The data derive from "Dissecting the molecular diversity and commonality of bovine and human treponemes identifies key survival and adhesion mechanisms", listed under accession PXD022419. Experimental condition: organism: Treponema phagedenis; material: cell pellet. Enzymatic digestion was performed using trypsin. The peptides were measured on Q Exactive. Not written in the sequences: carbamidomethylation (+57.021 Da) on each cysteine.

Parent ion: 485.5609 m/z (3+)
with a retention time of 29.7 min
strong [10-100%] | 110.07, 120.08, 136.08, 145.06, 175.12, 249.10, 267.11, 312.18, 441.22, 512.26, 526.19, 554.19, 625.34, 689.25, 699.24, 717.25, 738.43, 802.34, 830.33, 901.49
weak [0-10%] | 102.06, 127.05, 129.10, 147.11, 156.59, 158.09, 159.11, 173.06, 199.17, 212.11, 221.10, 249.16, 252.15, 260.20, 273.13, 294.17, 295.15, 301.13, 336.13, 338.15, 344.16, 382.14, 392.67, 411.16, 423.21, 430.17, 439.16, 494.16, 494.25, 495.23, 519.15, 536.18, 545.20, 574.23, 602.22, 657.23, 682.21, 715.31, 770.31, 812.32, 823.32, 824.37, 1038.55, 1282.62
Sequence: DGDEHYILAEHR
Assignment confidence: very high, 99%
Modified residues: none | Chemical formula: C62H91N19O22 | Monoisotopic mass: 1453.6586 Da | Error: +1.6 ppm | Backbone bonds with an ion: 9 of 11 | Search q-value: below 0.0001 | Precursor neutral mass: 1453.661 Da
Peak annotations: 175.12 -> y1+, 312.18 -> y2+, 156.59 -> y2++, 441.22 -> y3+, 512.26 -> y4+, 625.34 -> y5+, 738.43 -> y6+, 901.49 -> y7+, 1038.55 -> y8+, 1282.62 -> y10+, 173.06 -> b2+, 554.19 -> b5+, 717.25 -> b6+, 830.33 -> b7+, 158.09 -> y1-NH3+, 294.17 -> y2-H2O+, 295.15 -> y2-NH3+, 423.21 -> y3-H2O+, 212.11 -> y3-H2O++, 494.25 -> y4-H2O+, 495.23 -> y4-NH3+, 536.18 -> b5-H2O+, 699.24 -> b6-H2O+, 812.32 -> b7-H2O+, 145.06 -> a2+, 526.19 -> a5+, 689.25 -> a6+, 802.34 -> a7+, 249.10 -> int(EH-H2O), 267.11 -> int(EH), 273.13 -> int(HY-CO), 301.13 -> int(HY), 338.15 -> int(AEH), 382.14 -> int(DEH), 430.17 -> int(EHY), 439.16 -> int(GDEH), 545.20 -> int(DEHY), 102.06 -> Imm-E, 110.07 -> Imm-H, 136.08 -> Imm-Y